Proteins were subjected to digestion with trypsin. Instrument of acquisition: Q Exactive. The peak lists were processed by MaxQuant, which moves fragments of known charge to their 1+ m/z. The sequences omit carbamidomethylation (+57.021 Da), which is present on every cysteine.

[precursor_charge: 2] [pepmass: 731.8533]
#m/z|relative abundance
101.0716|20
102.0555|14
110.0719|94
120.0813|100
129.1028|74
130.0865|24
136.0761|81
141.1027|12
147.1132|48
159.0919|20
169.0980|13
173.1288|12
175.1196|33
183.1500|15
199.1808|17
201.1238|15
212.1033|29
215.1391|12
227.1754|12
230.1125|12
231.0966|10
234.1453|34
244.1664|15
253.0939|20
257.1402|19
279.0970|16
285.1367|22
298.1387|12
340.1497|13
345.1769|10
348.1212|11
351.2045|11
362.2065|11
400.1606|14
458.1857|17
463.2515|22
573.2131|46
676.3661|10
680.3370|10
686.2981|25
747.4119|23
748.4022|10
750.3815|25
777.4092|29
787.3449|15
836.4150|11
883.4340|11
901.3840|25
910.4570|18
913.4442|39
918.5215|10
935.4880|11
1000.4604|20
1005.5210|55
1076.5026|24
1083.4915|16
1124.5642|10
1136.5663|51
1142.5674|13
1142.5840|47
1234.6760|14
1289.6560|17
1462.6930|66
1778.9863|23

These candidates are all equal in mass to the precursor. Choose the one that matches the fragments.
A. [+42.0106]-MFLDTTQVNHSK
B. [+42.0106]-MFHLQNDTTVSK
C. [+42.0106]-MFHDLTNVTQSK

C, sequence [+42.0106]-MFHDLTNVTQSK. b and y ions matched: 4 for A, 6 for B and 15 for C.

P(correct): 0.99
Assignments:
immonium Q 101.0716
immonium H 110.0719
immonium F 120.0813
y1-H2O 129.1028
y1-NH3 130.0865
y1 147.1132
int VT-CO 173.1288
int VT 201.1238
int TQ-H2O 212.1033
int LT 215.1391
int TQ 230.1125
y2 234.1453
int HD 253.0939
int FH-CO 257.1402
int FH 285.1367
y3-NH3 345.1769
y3 362.2065
int FHD 400.1606
b3 458.1857
y4 463.2515
b4 573.2131
y6 676.3661
b5 686.2981
y7 777.4092
b6 787.3449
b7 901.3840
b8 1000.4604
y9 1005.5210
b9-H2O 1083.4915
y10-H2O 1124.5642
y10 1142.5840
y11 1289.6560
precursor 1462.6930